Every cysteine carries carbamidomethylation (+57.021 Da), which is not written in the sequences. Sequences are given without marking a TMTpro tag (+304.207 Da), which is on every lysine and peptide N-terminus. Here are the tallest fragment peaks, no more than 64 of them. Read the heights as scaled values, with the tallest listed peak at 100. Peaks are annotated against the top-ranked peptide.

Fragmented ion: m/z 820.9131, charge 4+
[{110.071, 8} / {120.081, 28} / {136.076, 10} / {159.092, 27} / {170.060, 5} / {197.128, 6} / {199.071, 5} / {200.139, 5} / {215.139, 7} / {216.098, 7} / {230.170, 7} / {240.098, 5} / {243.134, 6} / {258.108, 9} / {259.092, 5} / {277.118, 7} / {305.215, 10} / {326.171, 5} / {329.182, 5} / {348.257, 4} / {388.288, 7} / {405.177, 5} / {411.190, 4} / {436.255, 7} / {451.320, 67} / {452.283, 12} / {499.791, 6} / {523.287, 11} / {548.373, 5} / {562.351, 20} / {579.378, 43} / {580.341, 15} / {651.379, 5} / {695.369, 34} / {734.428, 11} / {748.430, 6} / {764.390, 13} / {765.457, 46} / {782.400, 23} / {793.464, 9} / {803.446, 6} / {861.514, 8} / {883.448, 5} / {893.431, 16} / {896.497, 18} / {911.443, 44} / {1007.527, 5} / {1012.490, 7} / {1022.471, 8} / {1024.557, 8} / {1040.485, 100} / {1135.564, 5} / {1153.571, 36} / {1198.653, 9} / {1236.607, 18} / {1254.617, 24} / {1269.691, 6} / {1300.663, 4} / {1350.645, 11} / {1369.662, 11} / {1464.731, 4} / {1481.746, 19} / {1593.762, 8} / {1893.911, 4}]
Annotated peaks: 120.081 is immonium F, 159.092 is immonium W, 197.128 is internal-IT-H2O, 215.139 is internal-IT, 216.098 is internal-TN, 240.098 is internal-EQ-H2O, 243.134 is internal-EI, 258.108 is internal-EQ, 259.092 is internal-EE, 277.118 is internal-FE, 305.215 is cleaved tag, 329.182 is internal-ITN, 405.177 is internal-FEQ, 451.320 is y1, 452.283 is b1, 562.351 is y2-NH3, 579.378 is y2, 580.341 is b2, 695.369 is b3, 748.430 is y3-NH3, 764.390 is b4-H2O, 765.457 is y3, 782.400 is b4, 883.448 is a5, 893.431 is b5-H2O, 896.497 is y4, 911.443 is b5, 1007.527 is y5-NH3, 1012.490 is a6, 1022.471 is b6-H2O, 1024.557 is y5, 1040.485 is b6, 1135.564 is b7-H2O, 1153.571 is b7, 1236.607 is b8-H2O, 1254.617 is b8, 1300.663 is y7, 1350.645 is b9-H2O, 1481.746 is b10, 1593.762 is b11-NH3
Proposed peptides:
1. FQDSEEITNIELADAFEQMWQK [0.99]
Mods: only the fixed ones
Chemical formula: C134[13C]14H224N30[15N]4O47S
Bonds covered: 15 of 21
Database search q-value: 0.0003

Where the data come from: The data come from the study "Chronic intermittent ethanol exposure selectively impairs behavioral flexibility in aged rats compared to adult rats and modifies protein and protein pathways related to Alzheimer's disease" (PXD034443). Source species: Rattus norvegicus. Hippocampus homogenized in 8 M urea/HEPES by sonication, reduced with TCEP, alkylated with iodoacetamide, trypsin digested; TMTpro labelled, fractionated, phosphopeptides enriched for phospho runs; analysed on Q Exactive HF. Experimental condition: material: hippocampus; time: young adult (8 weeks old at start); tmt mix: ethanol gavage and water gavage rats; fraction: 24. The enzyme used for digestion was trypsin. Tandem mass spectra were obtained on Q Exactive HF.